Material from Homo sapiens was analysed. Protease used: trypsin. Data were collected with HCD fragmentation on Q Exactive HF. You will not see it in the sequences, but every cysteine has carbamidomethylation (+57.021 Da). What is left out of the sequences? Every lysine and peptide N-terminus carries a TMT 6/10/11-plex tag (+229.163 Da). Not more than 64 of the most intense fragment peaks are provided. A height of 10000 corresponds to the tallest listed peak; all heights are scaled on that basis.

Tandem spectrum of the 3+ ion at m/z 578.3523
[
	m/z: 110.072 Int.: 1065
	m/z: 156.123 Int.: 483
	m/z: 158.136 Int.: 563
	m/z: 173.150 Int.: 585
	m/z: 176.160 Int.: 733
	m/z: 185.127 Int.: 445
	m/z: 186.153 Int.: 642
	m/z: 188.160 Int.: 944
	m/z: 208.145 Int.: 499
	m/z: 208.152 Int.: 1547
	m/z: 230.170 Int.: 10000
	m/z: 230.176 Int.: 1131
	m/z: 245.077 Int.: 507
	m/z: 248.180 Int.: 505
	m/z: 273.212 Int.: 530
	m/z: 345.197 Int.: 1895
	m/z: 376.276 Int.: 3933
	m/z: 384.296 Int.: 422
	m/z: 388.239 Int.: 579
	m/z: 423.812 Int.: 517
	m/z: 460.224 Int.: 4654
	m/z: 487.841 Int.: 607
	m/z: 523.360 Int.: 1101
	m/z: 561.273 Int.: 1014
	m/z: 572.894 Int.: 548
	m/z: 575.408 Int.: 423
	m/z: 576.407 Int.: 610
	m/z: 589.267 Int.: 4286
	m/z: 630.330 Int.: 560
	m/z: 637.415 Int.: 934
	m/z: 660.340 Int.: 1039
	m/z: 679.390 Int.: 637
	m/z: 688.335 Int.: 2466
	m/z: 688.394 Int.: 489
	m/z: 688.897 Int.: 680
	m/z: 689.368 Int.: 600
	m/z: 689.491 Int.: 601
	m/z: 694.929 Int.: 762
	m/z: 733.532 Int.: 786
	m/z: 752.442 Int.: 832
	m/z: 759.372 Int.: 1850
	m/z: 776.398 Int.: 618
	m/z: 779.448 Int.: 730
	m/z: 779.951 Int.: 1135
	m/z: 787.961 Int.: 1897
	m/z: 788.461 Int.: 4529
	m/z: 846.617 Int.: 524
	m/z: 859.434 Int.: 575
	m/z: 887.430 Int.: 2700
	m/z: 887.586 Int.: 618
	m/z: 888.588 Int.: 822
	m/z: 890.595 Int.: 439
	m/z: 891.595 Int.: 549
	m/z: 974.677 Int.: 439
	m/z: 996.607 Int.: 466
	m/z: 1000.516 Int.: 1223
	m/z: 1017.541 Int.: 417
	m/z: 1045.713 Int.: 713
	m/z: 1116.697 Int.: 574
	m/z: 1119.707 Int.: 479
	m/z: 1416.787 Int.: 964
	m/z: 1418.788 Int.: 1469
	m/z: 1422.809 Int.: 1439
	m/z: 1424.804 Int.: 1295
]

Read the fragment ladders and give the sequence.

The precursor sits at m/z 578.3523 with charge 3+, so the neutral mass is 1732.035 Da.

y ladder, read from the C-terminal end, beginning with water plus a proton (19.018):
y1 376.276: +357.258 = K(+229.16)
y2 733.532: +357.256 = K(+229.16)
y3 846.617: +113.085 = L/I
y4 974.677: +128.060 = Q
y5 1045.713: +71.036 = A
Mass difference, last y ion to MH+: 687.33 = a gap of unknown composition

b series, read from the N-terminus, starting from a proton (1.007):
b1 345.197: +344.190 = D with the terminal +229.16
b2 460.224: +115.027 = D
b3 589.267: +129.043 = E
b4 688.335: +99.068 = V
b5 759.372: +71.037 = A
b6 887.430: +128.058 = Q
b7 1000.516: +113.086 = L/I
Beyond the last b ion, up to the whole peptide (MH+, less water): 714.52 = possibly K(+229.16) + K(+229.16)

The sequence assigned to this spectrum is DDEVAQLKK, and its computed mass is 1732.034 Da. The steps do not tell L from I, so the letters chosen there are not shown by the ladders.

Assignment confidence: secure, 99%
Ion assignments:
230.170  cleaved tag
245.077  internal-DE
345.197  b1
376.276  y1
423.812  y3^2+
460.224  b2
487.841  y4^2+
523.360  y5^2+
561.273  a3
572.894  y6^2+
589.267  b3
637.415  y7^2+
660.340  a4
679.390  b8^2+
688.335  b4
694.929  y8^2+
733.532  y2
759.372  b5
846.617  y3
859.434  a6
887.430  b6
974.677  y4
1000.516  b7
1045.713  y5